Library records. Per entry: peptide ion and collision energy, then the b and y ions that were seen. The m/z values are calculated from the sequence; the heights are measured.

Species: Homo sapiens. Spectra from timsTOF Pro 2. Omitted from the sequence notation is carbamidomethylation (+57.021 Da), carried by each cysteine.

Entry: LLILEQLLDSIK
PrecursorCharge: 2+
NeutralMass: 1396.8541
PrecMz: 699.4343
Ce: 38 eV
mz: [340.2595,347.2289,462.2558,575.3399,688.4240,816.4825,823.5287,945.5251,1051.6398,1058.6093,1171.6932]
i: [680,423,999,386,741,729,233,490,564,779,313]
ion: ["b3","y3","y4","y5","y6","y7","b7","y8","b9","y9","y10"]

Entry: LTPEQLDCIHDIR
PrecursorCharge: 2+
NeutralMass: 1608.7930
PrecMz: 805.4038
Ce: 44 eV
mz: [288.2030,540.2889,653.3729,813.4036,1041.5146,1169.5731,1395.6686]
i: [739,999,731,585,577,430,512]
ion: ["y2","y4","y5","y6","y8","y9","y11"]

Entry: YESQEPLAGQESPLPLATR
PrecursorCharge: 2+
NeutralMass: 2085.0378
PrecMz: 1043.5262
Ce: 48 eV
mz: [276.1666,293.1132,347.2037,380.1452,460.2878,508.2038,557.3406,637.2464,670.4246,734.2991,767.4774,847.3832,854.5094,918.4203,975.4418,983.5520,1103.5004,1111.6106,1168.6321,1232.5430,1239.6692,1319.5750,1352.7533,1449.8060,1529.7118,1578.8486]
i: [260,321,292,133,194,478,999,661,96,175,410,292,155,408,155,284,297,199,513,109,249,146,159,364,96,161]
ion: ["y2","b2","y3","b3","y4","b4","y5","b5","y6","b6","y7","b7","y8","b8","b9","y9","b10","y10","y11","b11","y12","b12","y13","y14","b14","y15"]

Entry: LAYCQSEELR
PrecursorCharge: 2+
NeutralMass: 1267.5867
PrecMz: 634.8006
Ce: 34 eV
mz: [288.2030,348.1918,417.2456,633.3203,636.2810,761.3788,921.4095,1084.4728,1155.5099]
i: [553,316,251,999,372,855,543,674,585]
ion: ["y2","b3","y3","y5","b5","y6","y7","y8","y9"]